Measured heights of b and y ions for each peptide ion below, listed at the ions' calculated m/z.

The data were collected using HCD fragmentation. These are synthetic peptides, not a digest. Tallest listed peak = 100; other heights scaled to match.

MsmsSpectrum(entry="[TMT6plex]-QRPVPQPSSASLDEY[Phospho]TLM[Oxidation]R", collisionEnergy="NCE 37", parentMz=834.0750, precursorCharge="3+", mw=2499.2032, peak_list=[
    (175.119,54,"y1"),
    (257.669,8,"b2++"),
    (322.154,10,"y2"),
    (355.729,16,"b4++"),
    (358.229,9,"b1"),
    (404.256,24,"b5++"),
    (435.238,5,"y3"),
    (468.285,100,"b6++"),
    (514.330,17,"b2"),
    (516.811,17,"b7++"),
    (560.327,41,"b8++"),
    (603.843,43,"b9++"),
    (639.362,45,"b10++"),
    (682.878,47,"b11++"),
    (710.451,23,"b4"),
    (739.420,18,"b12++"),
    (779.316,9,"y5"),
    (796.933,76,"b13++"),
    (861.455,27,"b14++"),
    (908.358,5,"y6"),
    (935.562,41,"b6"),
    (982.969,14,"b15++"),
    (1023.385,9,"y7"),
    (1033.493,7,"b16++")
])

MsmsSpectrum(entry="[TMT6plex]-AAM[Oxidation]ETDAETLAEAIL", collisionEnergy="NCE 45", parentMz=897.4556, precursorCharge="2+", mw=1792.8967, peak_list=[
    (132.102,4,"y1"),
    (301.207,53,"b1"),
    (372.244,98,"b2"),
    (519.280,50,"b3"),
    (648.322,43,"b4"),
    (749.370,28,"b5"),
    (864.397,100,"b6"),
    (935.434,40,"b7"),
    (1064.477,29,"b8"),
    (1165.524,9,"b9")
])

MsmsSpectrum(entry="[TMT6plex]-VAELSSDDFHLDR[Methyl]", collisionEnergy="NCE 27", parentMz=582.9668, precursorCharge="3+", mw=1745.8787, peak_list=[
    (189.135,33,"y1"),
    (277.656,70,"y4++"),
    (304.162,26,"y2"),
    (329.239,8,"b1"),
    (351.190,100,"y5++"),
    (400.276,8,"b2"),
    (408.704,47,"y6++"),
    (417.246,73,"y3"),
    (466.217,17,"y7++"),
    (509.733,40,"y8++"),
    (529.318,69,"b3"),
    (553.249,38,"y9++"),
    (554.305,81,"y4"),
    (609.791,16,"y10++"),
    (642.402,61,"b4"),
    (665.827,39,"b10++"),
    (701.373,22,"y5"),
    (709.831,9,"y12++"),
    (722.370,15,"b11++"),
    (729.434,27,"b5"),
    (779.883,31,"b12++"),
    (816.400,15,"y6"),
    (1018.459,20,"y8"),
    (1046.520,53,"b8"),
    (1105.491,11,"y9"),
    (1193.589,23,"b9")
])

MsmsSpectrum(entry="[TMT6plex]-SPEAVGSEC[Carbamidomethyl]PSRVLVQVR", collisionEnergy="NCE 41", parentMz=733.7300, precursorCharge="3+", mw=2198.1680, peak_list=[
    (175.119,100,"y1"),
    (274.187,12,"y2"),
    (317.202,91,"b1"),
    (402.246,16,"y3"),
    (501.314,15,"y4"),
    (527.330,11,"y9++"),
    (543.298,51,"b3"),
    (607.345,49,"y10++"),
    (614.335,71,"b4"),
    (713.467,24,"y6"),
    (715.383,5,"y12++"),
    (743.862,20,"b12++"),
    (770.425,22,"b6"),
    (793.396,14,"b13++"),
    (828.946,21,"y15++"),
    (849.938,15,"b14++"),
    (857.457,14,"b7"),
    (893.467,7,"y16++"),
    (899.472,7,"b15++"),
    (941.994,44,"y17++"),
    (963.501,8,"b16++"),
    (986.499,21,"b8"),
    (1013.035,10,"b17++")
])

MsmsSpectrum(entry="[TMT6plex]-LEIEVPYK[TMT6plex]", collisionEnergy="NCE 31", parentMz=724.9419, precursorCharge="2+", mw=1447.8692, peak_list=[
    (343.254,22,"b1"),
    (376.276,11,"y1"),
    (472.297,28,"b2"),
    (585.381,17,"b3"),
    (636.392,100,"y3"),
    (714.424,61,"b4"),
    (735.460,22,"y4"),
    (813.492,67,"b5"),
    (864.503,22,"y5"),
    (977.587,22,"y6"),
    (1106.630,17,"y7")
])

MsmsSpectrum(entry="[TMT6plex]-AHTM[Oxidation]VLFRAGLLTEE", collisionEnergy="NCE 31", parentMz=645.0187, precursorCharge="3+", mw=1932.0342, peak_list=[
    (148.060,44,"y1"),
    (219.637,2,"b2++"),
    (270.161,8,"b3++"),
    (277.103,12,"y2"),
    (301.207,5,"b1"),
    (343.678,36,"b4++"),
    (378.151,16,"y3"),
    (393.212,28,"b5++"),
    (438.266,16,"b2"),
    (449.755,8,"b6++"),
    (491.235,2,"y4"),
    (539.314,7,"b3"),
    (601.339,10,"b8++"),
    (624.353,5,"y11++"),
    (636.858,7,"b9++"),
    (665.369,18,"b10++"),
    (721.911,83,"b11++"),
    (778.453,100,"b12++"),
    (828.977,61,"b13++"),
    (893.498,25,"b14++"),
    (1035.547,12,"y9"),
    (1148.631,7,"y10"),
    (1247.699,5,"y11")
])

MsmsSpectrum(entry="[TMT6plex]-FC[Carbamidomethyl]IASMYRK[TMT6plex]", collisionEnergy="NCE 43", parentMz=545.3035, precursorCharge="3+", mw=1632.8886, peak_list=[
    (266.692,4,"y2++"),
    (348.224,4,"y3++"),
    (376.276,100,"y1"),
    (377.239,31,"b1"),
    (413.744,5,"y4++"),
    (492.779,5,"y6++"),
    (537.269,76,"b2"),
    (549.321,7,"y7++"),
    (629.336,23,"y8++"),
    (650.353,35,"b3"),
    (721.390,26,"b4"),
    (808.422,34,"b5"),
    (913.513,6,"y5"),
    (984.550,13,"y6"),
    (1102.526,7,"b7")
])

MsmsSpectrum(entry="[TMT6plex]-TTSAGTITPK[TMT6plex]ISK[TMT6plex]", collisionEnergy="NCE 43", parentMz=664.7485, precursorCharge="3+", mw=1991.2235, peak_list=[
    (331.218,92,"b1"),
    (376.276,62,"y1"),
    (432.266,41,"b2"),
    (463.308,97,"y2"),
    (467.328,5,"y4++"),
    (515.855,100,"y5++"),
    (519.298,56,"b3"),
    (566.379,28,"y6++"),
    (576.392,54,"y3"),
    (590.335,37,"b4"),
    (622.921,7,"y7++"),
    (647.356,61,"b5"),
    (673.445,13,"y8++"),
    (701.955,5,"y9++"),
    (708.927,16,"b10++"),
    (737.474,3,"y10++"),
    (748.404,97,"b6"),
    (765.469,4,"b11++"),
    (780.990,3,"y11++"),
    (808.985,3,"b12++"),
    (831.514,4,"y12++"),
    (861.488,27,"b7"),
    (933.650,7,"y4"),
    (962.536,27,"b8"),
    (1030.703,44,"y5"),
    (1131.750,11,"y6"),
    (1244.834,2,"y7")
])

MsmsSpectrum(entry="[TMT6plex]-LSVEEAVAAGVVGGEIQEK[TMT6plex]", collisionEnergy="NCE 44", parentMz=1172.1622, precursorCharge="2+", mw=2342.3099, peak_list=[
    (343.254,68,"b1"),
    (376.276,49,"y1"),
    (430.286,80,"b2"),
    (505.318,21,"y2"),
    (529.355,33,"b3"),
    (633.377,23,"y3"),
    (658.397,65,"b4"),
    (746.461,12,"y4"),
    (787.440,100,"b5"),
    (858.477,88,"b6"),
    (875.504,3,"y5"),
    (932.525,8,"y6"),
    (957.545,40,"b7"),
    (989.547,19,"y7"),
    (1028.583,26,"b8"),
    (1088.615,8,"y8"),
    (1099.620,10,"b9"),
    (1156.641,13,"b10"),
    (1244.705,6,"y10"),
    (1255.710,3,"b11"),
    (1315.742,3,"y11"),
    (1386.779,4,"y12")
])

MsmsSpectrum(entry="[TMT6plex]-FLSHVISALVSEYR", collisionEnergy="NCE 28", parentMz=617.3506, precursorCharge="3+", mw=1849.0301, peak_list=[
    (175.119,3,"y1"),
    (338.182,10,"y2"),
    (357.710,100,"b4++"),
    (407.245,90,"b5++"),
    (463.787,29,"b6++"),
    (490.323,3,"b2"),
    (507.303,16,"b7++"),
    (542.821,17,"b8++"),
    (554.257,19,"y4"),
    (577.355,12,"b3"),
    (599.363,13,"b9++"),
    (648.898,6,"b10++"),
    (653.325,20,"y5"),
    (714.414,23,"b4"),
    (766.409,19,"y6"),
    (813.482,4,"b5"),
    (837.446,12,"y7"),
    (924.479,55,"y8"),
    (1037.563,38,"y9"),
    (1136.631,6,"y10")
])

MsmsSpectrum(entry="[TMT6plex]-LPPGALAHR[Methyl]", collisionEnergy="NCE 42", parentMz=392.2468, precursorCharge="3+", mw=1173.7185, peak_list=[
    (163.600,5,"y2++"),
    (189.135,26,"y1"),
    (199.119,2,"y3++"),
    (326.194,9,"y2"),
    (343.254,100,"b1"),
    (397.231,18,"y3"),
    (440.307,6,"b2"),
    (510.315,6,"y4"),
    (581.352,2,"y5"),
    (594.381,10,"b4"),
    (638.373,4,"y6"),
    (665.418,2,"b5"),
    (735.426,1,"y7")
])

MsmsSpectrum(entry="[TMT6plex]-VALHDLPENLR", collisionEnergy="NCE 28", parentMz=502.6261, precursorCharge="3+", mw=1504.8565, peak_list=[
    (175.119,2,"y1"),
    (314.674,8,"y5++"),
    (325.713,17,"b4++"),
    (371.216,1,"y6++"),
    (383.226,100,"b5++"),
    (400.276,4,"b2"),
    (402.246,2,"y3"),
    (439.768,23,"b6++"),
    (488.295,1,"b7++"),
    (497.259,5,"y8++"),
    (513.360,21,"b3"),
    (531.289,2,"y4"),
    (628.341,37,"y5"),
    (741.425,7,"y6"),
    (765.446,2,"b5"),
    (856.452,8,"y7"),
    (878.530,1,"b6")
])

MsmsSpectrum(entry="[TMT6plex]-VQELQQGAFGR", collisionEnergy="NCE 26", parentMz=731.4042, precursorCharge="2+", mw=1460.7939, peak_list=[
    (175.119,33,"y1"),
    (329.239,100,"b1"),
    (457.297,29,"b2"),
    (507.267,12,"y5"),
    (586.340,52,"b3"),
    (635.326,23,"y6"),
    (699.424,41,"b4"),
    (763.385,22,"y7"),
    (827.482,19,"b5"),
    (876.469,31,"y8"),
    (955.541,18,"b6"),
    (1005.511,16,"y9"),
    (1133.570,45,"y10"),
    (1287.689,13,"b10")
])

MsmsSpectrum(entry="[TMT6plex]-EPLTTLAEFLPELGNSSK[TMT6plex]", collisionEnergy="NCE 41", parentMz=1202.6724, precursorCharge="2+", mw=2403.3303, peak_list=[
    (359.213,100,"b1"),
    (376.276,47,"y1"),
    (456.266,25,"b2"),
    (463.308,14,"y2"),
    (550.340,15,"y3"),
    (569.350,22,"b3"),
    (664.383,9,"y4"),
    (670.397,19,"b4"),
    (721.404,15,"y5"),
    (771.445,14,"b5"),
    (834.488,11,"y6"),
    (884.529,13,"b6"),
    (955.566,11,"b7"),
    (1060.584,13,"y8"),
    (1084.609,9,"b8")
])